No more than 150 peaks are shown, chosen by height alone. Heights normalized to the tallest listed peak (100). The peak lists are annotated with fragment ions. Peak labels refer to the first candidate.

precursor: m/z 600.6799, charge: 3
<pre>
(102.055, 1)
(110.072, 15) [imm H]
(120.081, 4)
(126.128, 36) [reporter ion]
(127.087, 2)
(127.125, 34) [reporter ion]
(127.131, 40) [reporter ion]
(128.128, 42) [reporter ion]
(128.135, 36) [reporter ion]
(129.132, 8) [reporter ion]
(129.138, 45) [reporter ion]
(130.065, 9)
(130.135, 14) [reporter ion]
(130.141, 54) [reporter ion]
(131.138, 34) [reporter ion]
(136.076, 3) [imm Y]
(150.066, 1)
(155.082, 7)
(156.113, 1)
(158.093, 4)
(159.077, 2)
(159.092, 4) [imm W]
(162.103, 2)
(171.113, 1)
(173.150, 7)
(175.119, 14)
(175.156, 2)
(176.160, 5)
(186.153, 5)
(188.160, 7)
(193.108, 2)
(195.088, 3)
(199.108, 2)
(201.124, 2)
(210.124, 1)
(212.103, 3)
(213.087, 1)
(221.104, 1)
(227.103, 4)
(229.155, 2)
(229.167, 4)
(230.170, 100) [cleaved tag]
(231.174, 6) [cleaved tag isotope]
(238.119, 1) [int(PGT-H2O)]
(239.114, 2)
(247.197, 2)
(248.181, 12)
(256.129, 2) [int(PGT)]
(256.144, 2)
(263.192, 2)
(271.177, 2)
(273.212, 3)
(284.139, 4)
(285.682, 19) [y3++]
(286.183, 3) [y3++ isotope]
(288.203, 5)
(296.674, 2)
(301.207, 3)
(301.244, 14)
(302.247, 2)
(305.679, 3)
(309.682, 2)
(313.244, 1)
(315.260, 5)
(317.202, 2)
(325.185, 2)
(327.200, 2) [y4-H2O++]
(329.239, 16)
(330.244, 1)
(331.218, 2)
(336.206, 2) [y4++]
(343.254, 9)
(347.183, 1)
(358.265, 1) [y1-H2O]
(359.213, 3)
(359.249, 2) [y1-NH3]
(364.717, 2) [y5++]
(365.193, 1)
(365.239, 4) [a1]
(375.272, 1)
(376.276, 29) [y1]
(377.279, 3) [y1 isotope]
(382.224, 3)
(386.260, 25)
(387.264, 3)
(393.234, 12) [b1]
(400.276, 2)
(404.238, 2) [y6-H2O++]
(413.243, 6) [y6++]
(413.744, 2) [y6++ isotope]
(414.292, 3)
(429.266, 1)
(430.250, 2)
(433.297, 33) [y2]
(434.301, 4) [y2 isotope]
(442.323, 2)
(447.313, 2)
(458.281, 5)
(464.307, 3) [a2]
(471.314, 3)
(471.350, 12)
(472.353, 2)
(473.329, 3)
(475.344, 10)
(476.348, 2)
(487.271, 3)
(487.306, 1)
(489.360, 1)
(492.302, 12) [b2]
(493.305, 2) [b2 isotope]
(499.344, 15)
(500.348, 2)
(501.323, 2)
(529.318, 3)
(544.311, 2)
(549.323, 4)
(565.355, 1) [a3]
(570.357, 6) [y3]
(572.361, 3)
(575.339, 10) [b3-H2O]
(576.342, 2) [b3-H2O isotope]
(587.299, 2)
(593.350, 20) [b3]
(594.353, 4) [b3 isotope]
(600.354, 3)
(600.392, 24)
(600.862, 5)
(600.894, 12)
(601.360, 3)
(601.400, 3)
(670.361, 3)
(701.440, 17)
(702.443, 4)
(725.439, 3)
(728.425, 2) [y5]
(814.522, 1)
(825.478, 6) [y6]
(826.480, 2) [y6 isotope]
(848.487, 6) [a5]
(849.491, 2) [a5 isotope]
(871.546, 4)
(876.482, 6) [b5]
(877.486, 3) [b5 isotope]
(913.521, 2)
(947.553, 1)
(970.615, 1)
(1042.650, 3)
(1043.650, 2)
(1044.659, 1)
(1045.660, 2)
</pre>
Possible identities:
  [TMT6plex]-YVTPWVPGTHGK[TMT6plex] 99%
PTMs: a TMT 6/10/11-plex tag on the N-terminus and a TMT 6/10/11-plex tag on K12
Chemical formula: C80[13C]8H132N18[15N]2O20
Theoretical neutral mass: 1799.0136 Da
Error: +2.4 ppm
Matched intensity: 62%
Backbone bonds with an ion: 10 of 11
Observed mass: 1799.018 Da
Residues whose order the peaks leave open: P4-W5

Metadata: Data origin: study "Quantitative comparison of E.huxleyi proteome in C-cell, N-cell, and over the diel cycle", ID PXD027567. Sample species: Emiliania huxleyi. Proteins were proteolysed with trypsin. Spectra were recorded on Q Exactive HF using HCD fragmentation.